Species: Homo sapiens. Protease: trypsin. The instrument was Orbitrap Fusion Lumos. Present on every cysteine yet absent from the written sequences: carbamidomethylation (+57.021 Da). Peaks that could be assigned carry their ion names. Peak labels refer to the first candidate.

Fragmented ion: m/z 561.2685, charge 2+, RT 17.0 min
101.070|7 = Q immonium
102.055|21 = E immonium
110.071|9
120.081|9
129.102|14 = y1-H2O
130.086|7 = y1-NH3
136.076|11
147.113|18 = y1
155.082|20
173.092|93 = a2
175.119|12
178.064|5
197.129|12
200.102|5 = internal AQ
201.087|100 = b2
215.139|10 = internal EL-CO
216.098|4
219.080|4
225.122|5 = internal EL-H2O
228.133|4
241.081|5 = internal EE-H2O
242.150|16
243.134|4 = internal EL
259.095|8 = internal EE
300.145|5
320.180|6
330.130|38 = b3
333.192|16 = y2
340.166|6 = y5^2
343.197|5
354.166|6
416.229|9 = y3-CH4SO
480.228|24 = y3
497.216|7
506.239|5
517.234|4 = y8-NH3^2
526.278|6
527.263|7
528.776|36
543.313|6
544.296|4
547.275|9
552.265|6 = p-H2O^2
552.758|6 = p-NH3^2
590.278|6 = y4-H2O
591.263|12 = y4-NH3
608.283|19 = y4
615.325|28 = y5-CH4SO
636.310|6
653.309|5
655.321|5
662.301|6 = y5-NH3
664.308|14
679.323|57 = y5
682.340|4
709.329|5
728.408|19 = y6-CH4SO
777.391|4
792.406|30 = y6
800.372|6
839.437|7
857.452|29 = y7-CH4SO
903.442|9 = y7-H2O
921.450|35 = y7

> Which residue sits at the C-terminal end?
K (lysine).

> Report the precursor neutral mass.
The value is 1120.522 Da, the product of (m/z − 1.00728) and 2.

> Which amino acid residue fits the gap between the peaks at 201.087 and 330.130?
Here the gap is 129.043, a match for glutamate (E) with its residue mass of 129.043.

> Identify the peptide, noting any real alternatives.
AEELAQM[Oxidation]WK [high, 99%]

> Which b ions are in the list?
b2 and b3.

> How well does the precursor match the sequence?
By calculation the m/z is 561.2684, which means an error of +0.1 ppm.

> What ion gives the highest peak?
Identity of m/z 201.087: b2 - the first 2 residues (AE), charge 1+.